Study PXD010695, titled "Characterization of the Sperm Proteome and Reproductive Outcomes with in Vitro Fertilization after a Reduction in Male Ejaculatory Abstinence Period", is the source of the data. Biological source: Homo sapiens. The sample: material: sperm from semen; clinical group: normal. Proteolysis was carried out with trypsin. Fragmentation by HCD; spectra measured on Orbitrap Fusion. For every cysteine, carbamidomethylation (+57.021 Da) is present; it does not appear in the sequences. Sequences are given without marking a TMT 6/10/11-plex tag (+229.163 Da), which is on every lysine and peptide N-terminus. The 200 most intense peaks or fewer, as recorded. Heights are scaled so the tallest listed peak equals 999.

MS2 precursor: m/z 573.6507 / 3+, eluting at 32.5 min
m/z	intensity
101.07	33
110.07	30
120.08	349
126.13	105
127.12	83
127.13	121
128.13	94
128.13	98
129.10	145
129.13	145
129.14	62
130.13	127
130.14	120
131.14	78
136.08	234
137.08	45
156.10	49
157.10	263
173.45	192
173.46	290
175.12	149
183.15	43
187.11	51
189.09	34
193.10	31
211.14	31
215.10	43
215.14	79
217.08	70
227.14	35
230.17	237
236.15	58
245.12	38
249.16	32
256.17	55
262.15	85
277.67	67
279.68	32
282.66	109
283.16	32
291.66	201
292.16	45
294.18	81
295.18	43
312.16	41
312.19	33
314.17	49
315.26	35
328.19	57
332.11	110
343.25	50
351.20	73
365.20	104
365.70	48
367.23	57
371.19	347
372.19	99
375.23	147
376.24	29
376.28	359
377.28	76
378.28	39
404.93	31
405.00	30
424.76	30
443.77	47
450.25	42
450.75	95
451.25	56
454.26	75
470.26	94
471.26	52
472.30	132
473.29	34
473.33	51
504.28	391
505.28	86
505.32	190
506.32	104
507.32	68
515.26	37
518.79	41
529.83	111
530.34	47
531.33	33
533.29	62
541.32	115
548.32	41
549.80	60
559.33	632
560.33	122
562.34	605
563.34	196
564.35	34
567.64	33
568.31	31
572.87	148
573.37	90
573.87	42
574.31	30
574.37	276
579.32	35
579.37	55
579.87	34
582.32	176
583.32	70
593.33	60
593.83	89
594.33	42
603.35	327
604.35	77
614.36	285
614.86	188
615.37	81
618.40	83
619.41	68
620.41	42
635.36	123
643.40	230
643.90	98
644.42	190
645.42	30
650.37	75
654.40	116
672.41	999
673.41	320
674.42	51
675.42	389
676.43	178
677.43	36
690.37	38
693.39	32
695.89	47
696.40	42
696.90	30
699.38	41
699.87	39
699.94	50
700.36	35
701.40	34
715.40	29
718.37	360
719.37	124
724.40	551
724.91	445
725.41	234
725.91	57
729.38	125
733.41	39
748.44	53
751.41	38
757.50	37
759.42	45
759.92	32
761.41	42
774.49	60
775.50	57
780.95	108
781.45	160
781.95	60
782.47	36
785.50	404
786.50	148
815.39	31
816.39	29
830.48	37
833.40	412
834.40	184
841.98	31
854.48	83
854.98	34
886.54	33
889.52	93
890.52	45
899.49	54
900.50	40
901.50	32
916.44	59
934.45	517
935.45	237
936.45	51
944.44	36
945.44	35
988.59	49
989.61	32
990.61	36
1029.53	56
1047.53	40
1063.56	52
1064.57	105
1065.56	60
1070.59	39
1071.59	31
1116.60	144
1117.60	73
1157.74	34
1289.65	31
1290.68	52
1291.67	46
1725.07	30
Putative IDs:
#1 LESLLTDDVEISR | 99%
PTMs: only the fixed ones; Theoretical neutral mass: 1717.9301 Da; Precursor mass error: +0.1 ppm; Bonds covered: 12 of 12; From protein: Dynein axonemal heavy chain 10 (DNAH10, Q8IVF4); Residues: 3395-3407; Precursor neutral mass: 1717.930 Da; Residues the ladder does not order: none
Assignments: 126.13 -> reporter ion; 127.12 -> reporter ion; 127.13 -> reporter ion; 128.13 -> reporter ion; 128.13 -> reporter ion; 129.13 -> reporter ion; 129.14 -> reporter ion; 130.13 -> reporter ion; 130.14 -> reporter ion; 131.14 -> reporter ion; 175.12 -> y1; 230.17 -> intact tag; 245.12 -> y2-NH3; 262.15 -> y2; 315.26 -> a1; 332.11 -> int(TDD); 343.25 -> b1; 375.23 -> y3; 376.24 -> y3 M+1; 472.30 -> b2; 504.28 -> y4; 505.28 -> y4 M+1; 515.26 -> y9-H2O 2+; 531.33 -> a3; 541.32 -> b3-H2O; 559.33 -> b3; 560.33 -> b3 M+1; 567.64 -> p-H2O 3+; 603.35 -> y5; 604.35 -> y5 M+1; 644.42 -> a4; 645.42 -> a4 M+1; 654.40 -> b4-H2O; 672.41 -> b4; 673.41 -> b4 M+1; 674.42 -> b4 M+2; 700.36 -> y6-H2O; 718.37 -> y6; 719.37 -> y6 M+1; 757.50 -> a5; 785.50 -> b5; 786.50 -> b5 M+1; 815.39 -> y7-H2O; 816.39 -> y7-H2O M+1; 833.40 -> y7; 834.40 -> y7 M+1; 886.54 -> b6; 916.44 -> y8-H2O; 934.45 -> y8; 935.45 -> y8 M+1; 936.45 -> y8 M+2; 1029.53 -> y9-H2O; 1047.53 -> y9; 1116.60 -> b8; 1117.60 -> b8 M+1